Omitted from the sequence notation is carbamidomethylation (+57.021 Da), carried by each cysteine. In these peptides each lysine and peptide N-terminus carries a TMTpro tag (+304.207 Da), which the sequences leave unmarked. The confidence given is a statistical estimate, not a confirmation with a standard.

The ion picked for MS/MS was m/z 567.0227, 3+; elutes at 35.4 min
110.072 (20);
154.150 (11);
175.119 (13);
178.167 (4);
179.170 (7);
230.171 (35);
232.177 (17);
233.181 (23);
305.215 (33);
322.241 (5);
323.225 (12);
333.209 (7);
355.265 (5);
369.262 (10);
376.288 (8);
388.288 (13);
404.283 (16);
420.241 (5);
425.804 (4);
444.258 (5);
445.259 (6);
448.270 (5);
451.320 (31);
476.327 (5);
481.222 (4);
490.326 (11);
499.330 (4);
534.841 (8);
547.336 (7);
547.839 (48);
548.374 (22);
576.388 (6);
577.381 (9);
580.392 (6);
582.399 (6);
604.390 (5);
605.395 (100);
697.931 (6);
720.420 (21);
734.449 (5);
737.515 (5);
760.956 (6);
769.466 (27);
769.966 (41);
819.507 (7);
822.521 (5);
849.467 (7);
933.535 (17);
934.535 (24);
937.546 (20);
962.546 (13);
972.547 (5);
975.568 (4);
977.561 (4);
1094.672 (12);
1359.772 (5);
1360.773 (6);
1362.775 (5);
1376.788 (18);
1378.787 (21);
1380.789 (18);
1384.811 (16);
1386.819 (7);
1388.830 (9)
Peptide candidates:
  KLEDGPK, almost certain, 99%
PTMs: only the fixed ones
Precursor mass error: -2.0 ppm
Intensity explained: 36%
Bond coverage: 6 of 6
Observed mass: 1698.046 Da
Order not fixed by the main ion series: none
Fragment annotation:
451.320  y1
548.374  y2
605.395  y3
720.420  y4
849.467  y5
962.546  y6
737.515  b1
369.262  b1^2+
425.804  b2^2+
490.326  b3^2+
1094.672  b4
547.839  b4^2+
305.215  whole tag

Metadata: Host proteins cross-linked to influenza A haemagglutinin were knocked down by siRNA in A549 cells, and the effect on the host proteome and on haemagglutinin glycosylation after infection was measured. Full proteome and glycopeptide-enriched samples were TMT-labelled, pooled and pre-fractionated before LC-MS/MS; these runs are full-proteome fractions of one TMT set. Sample details: organism: Homo sapiens; influenza A virus; strain: A549; material: cells; fraction: F14. Protease for the digest: trypsin. Spectra were acquired by HCD fragmentation.